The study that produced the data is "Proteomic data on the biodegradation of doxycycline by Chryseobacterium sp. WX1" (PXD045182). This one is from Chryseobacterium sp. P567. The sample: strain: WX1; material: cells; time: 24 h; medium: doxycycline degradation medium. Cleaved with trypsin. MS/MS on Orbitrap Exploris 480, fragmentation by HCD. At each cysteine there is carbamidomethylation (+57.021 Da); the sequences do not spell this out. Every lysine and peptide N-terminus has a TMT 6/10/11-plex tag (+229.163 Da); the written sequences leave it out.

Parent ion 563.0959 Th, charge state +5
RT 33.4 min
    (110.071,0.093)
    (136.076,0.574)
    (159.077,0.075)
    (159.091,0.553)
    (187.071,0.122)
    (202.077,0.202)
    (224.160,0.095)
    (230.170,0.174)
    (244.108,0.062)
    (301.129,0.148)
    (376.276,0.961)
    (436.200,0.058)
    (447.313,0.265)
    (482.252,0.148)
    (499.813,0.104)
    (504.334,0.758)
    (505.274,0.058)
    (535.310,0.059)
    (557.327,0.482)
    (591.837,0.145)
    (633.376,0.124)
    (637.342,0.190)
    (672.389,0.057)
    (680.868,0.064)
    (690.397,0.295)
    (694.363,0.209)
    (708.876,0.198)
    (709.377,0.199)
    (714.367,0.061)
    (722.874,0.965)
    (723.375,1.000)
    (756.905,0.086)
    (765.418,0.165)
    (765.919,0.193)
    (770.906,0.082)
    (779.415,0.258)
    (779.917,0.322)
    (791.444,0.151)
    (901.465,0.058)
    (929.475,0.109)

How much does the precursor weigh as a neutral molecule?
The calculation (m/z − 1.00728) × 5 returns 2810.443 Da.

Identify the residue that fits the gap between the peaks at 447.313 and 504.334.
Taking the difference yields 57.021, in agreement with glycine (G), residue mass 57.021.

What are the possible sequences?
TSIRPTLDCNGIWGGYTGEGAK [0.99]

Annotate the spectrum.
376.276 y1, 447.313 y2, 224.160 y2^2, 504.334 y3, 633.376 y4, 690.397 y5, 791.444 y6, 499.813 b7^2, 557.327 b8^2, 637.342 b9^2, 694.363 b10^2, 722.874 b11^2, 779.415 b12^2, 929.475 b15^2, 672.389 y5-H2O, 714.367 b11-NH3^2, 770.906 b12-NH3^2, 159.077 int TG, 187.071 int GE, 244.108 int WG, 301.129 int WGG, 136.076 immonium Y, 159.091 immonium W, 230.170 whole tag, 723.375 b11^2 13C, 779.917 b12^2 13C

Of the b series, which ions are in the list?
b7, b8, b9, b10, b11, b12 and b15.

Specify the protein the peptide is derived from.
Peptidase dimerization domain protein (AOB46_13025, A0A0N1KSZ0, Chryseobacterium indologenes), residues 298 to 319; the same sequence is also encoded elsewhere (other genes: 4).